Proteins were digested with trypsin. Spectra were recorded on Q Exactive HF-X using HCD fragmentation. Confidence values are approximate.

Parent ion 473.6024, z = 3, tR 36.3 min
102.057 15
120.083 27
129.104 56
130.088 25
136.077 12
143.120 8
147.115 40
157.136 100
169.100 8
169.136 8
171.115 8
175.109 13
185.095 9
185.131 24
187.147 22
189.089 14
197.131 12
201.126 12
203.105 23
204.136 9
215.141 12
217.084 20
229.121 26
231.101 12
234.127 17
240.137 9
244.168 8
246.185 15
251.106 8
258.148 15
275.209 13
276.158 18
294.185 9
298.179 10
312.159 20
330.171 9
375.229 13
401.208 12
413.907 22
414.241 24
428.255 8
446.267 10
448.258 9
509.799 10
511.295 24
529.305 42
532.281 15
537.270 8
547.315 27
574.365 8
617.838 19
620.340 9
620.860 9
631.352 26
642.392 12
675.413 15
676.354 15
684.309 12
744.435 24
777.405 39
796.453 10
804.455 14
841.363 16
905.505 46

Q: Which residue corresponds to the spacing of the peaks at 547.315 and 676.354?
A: The residue matching the gap of 129.039 is glutamate (E), residue mass 129.043.

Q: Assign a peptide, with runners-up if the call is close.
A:
#1 KAIDTITETAVEK - secure, 99%

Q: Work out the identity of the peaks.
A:
* 102.057 = E immonium
* 129.104 = y1-H2O
* 130.088 = y1-NH3
* 147.115 = y1
* 258.148 = y2-H2O
* 276.158 = y2
* 330.171 = y6-NH3 2+
* 375.229 = y3
* 401.208 = AIDT internal
* 428.255 = b4
* 446.267 = y4
* 511.295 = b5-H2O
* 529.305 = b5
* 547.315 = y5
* 642.392 = b6
* 676.354 = y6
* 777.405 = y7

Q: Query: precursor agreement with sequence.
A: Taking 473.5961 as the calculated m/z, the error equals +13.3 ppm.

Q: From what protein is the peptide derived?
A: Trigger factor (tig, A0A4R9CHU2, Carnobacterium divergens), residues 414 to 426.